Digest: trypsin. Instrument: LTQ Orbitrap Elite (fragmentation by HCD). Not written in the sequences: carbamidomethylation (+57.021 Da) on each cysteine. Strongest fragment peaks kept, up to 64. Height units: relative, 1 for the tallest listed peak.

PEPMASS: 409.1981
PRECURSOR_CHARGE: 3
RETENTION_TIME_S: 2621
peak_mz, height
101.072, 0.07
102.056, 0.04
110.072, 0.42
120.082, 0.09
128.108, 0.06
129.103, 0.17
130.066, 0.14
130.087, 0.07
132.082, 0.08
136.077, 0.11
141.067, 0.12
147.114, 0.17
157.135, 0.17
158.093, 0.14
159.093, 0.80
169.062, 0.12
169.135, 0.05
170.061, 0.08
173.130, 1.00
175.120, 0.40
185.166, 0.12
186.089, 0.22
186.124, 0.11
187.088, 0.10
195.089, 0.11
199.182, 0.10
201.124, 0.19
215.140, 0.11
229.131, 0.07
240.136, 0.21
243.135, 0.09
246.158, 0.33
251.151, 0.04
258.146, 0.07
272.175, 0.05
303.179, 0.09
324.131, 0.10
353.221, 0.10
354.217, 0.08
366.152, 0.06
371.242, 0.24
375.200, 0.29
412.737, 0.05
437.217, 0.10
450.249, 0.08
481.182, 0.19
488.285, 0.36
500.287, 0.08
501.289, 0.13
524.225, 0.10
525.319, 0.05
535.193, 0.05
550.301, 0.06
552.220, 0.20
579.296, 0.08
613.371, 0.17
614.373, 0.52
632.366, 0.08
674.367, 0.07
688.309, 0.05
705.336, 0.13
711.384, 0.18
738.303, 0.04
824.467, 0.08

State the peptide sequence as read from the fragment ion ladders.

Taking the precursor at m/z 409.1981 with its charge of 3+, we get a neutral mass of 1224.572 Da.

With water plus a proton (19.018) as the starting point, the y ladder from the C-terminus reads:
y1 175.120: +156.102 = R
y2 246.158: +71.038 = A
y3 375.200: +129.042 = E
y4 488.285: +113.085 = L/I
y5 674.367: +186.082 = W
Between the last y ion and the whole peptide (MH+): 551.21 = an unread stretch

b ions: N-terminus first, starting mass one proton (1.007):
b2 195.089: +194.082 = possibly G + H (order not shown)
b4 366.152: +171.063 = possibly G + N (order not shown)
b5 481.182: +115.030 = D
b6 552.220: +71.038 = A
b7 738.303: +186.083 = W

What the steps support is {194.082}{171.063}DAWLEAR; they leave the rest open. L = Leu or Ile.

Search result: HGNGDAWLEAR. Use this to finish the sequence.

194.082: HG, 194.080 by calculation
171.063: NG, 171.064 by calculation
The whole peptide comes to 1224.564 Da, against 1224.572 measured.

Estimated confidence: 99%
Identified fragments:
159.093: Imm-W
110.072: Imm-H
175.120: y1
488.285: y4
246.158: y2
375.200: y3
552.220: b6
481.182: b5
158.093: y1-NH3
195.089: b2
524.225: a6
229.131: y2-NH3
674.367: y5
366.152: b4
535.193: b6-NH3
738.303: b7
102.056: Imm-E